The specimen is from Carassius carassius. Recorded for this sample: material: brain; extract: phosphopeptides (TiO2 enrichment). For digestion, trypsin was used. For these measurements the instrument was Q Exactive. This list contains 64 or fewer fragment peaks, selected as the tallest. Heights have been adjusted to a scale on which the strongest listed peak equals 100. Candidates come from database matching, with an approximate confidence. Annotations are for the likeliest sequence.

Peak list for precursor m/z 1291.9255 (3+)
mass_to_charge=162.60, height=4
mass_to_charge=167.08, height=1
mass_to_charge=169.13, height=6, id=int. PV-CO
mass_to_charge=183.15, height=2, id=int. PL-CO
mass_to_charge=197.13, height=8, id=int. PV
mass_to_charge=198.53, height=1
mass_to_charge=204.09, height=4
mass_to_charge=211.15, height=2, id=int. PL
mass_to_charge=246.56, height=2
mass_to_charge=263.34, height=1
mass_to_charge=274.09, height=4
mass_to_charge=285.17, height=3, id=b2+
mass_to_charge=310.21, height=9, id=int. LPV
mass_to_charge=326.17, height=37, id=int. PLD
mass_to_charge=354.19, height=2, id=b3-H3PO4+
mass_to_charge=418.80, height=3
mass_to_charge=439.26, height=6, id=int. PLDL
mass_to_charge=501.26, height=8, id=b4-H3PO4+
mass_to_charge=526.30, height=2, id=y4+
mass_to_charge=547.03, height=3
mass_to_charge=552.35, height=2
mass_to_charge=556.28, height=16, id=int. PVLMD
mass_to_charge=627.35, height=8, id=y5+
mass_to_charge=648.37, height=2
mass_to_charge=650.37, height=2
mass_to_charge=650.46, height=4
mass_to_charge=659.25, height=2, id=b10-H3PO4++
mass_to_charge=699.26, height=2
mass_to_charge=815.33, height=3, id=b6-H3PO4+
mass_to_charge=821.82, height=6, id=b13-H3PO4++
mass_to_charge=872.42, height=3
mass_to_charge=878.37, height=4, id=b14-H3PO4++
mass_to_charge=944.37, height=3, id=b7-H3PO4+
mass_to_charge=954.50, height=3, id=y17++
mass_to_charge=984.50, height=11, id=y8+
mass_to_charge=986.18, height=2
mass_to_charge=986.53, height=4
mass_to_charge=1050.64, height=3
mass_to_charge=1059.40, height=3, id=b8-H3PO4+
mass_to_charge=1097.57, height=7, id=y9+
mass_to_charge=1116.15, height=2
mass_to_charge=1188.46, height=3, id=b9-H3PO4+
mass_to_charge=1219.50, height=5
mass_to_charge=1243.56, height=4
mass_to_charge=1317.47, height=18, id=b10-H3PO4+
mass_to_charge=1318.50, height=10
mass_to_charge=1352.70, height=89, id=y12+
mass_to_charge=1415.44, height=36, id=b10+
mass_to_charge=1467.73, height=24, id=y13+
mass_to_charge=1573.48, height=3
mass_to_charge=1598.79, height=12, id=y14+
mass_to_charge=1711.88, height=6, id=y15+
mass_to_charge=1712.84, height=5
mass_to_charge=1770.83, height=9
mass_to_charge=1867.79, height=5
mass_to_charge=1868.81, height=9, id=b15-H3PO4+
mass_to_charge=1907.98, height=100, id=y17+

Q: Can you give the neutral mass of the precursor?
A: The value is 3872.755 Da, the product of (m/z − 1.00728) and 3.

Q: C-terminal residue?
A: Residue: lysine (K).

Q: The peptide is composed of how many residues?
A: The peptide has 32 residues.

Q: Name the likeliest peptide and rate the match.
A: RQS[Phospho]FS[Phospho]FEDEEPLDLLPVLMDPSALLEDTHIEK (near certain)